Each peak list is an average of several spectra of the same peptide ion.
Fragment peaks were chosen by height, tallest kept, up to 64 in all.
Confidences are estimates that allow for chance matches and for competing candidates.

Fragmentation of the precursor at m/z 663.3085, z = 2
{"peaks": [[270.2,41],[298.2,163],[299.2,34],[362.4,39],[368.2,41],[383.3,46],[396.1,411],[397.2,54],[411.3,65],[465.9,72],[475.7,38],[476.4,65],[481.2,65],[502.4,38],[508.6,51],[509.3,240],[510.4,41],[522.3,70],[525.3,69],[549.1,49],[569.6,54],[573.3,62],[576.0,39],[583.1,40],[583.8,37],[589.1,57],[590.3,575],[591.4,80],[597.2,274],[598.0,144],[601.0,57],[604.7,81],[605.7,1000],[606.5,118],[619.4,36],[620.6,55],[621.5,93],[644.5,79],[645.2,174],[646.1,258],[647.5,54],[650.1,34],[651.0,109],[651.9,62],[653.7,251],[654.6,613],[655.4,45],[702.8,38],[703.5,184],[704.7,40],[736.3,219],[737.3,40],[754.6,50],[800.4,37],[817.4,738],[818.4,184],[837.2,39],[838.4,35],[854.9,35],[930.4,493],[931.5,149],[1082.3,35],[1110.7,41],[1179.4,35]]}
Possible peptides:
1. S[Phospho]DIININNNTK [0.99]
Modifications: phosphorylation on S1
Chemical formula: C51H89N16O23P
Calculated monoisotopic mass: 1324.6024 Da
Cleavages seen: 6 of 10
What each peak is: 817.4 y7, 654.6 parent-H2O++, 590.3 y5, 930.4 y8, 396.1 b3, 509.3 b4, 736.3 b6, 818.4 y7 13C, 703.5 y6, 298.2 b3-H3PO4, 931.5 y8 13C, 591.4 y5 13C, 465.9 y8++, 525.3 b5-H3PO4, 476.4 y4, 411.3 b4-H3PO4, 481.2 a4, 573.3 y5-NH3, 397.2 b3 13C, 510.4 b4 13C, 368.2 a3, 737.3 b6 13C, 800.4 y7-NH3, 1179.4 b10

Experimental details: This one is from Plasmodium falciparum. Fragmentation = CID. Low-resolution MS/MS; allow 0.5 m/z on fragment masses.